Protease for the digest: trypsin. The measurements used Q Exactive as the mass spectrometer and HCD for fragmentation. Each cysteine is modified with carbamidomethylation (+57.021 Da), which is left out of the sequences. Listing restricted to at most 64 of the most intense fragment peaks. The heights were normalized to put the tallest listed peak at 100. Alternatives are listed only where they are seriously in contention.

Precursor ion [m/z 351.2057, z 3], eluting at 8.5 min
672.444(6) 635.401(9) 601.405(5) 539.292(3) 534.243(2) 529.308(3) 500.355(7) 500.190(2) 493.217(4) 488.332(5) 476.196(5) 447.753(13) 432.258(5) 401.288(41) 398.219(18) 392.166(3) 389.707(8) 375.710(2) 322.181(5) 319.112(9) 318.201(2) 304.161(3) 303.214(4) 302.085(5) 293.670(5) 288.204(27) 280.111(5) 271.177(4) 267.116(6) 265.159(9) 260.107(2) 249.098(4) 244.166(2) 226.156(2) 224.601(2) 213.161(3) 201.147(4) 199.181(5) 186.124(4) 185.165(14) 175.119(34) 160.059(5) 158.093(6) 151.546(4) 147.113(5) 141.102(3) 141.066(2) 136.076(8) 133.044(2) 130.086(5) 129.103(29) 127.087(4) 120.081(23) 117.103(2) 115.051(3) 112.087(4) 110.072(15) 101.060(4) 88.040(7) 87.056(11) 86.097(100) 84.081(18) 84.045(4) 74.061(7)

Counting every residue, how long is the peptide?
Residue count: 9.

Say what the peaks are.
| m/z | ion |
|---|---|
| 175.119 | y1 +R |
| 288.204 | y2 +I |
| 401.288 | y3 +L |
| 201.147 | y3^2 |
| 500.355 | y4 +V |
| 601.405 | y5 +T |
| 672.444 | y6 +A |
| 158.093 | y1-NH3 |
| 271.177 | y2-NH3 |
| 534.243 | b5-H2O |
| 87.056 | a1 |
| 185.165 | internal VL-CO |
| 213.161 | internal VL |
| 74.061 | T immonium |
| 84.045 | Q-NH3 immonium |
| 86.097 | L/I immonium |
| 110.072 | H immonium |
| 112.087 | R-NH3 immonium |

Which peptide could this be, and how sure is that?
1. NQHATVLIR: very high

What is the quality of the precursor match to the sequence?
Against the calculated m/z of 351.2051, the error is +1.8 ppm.